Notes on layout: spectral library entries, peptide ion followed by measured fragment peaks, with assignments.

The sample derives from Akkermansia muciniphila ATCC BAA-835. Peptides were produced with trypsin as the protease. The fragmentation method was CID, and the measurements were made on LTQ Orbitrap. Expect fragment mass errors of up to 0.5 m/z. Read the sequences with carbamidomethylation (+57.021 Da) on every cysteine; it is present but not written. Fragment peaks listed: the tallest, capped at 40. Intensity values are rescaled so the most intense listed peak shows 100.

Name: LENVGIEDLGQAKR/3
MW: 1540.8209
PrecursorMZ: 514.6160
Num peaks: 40
214.95 7
242.88 4
336.56 4
356.64 4
382.59 3
390.38 5
394.18 8 y7 2+
399.36 11
400.40 9
401.26 5
440.46 3
442.67 3
456.22 5 b4
458.72 8 y8 2+
462.23 4
467.84 3
478.24 4
479.12 6
485.90 7
495.88 17
497.14 13
501.76 3
504.65 6
505.43 12
543.72 32 y10 2+
544.58 8
592.81 6
593.50 9 y11 2+
594.19 3
642.47 3
650.06 4
650.67 100 y12 2+
651.88 4
656.42 6
657.35 14
681.49 3
684.38 8 b13 2+
696.88 3
714.52 8
759.28 3
Estimated confidence: 99%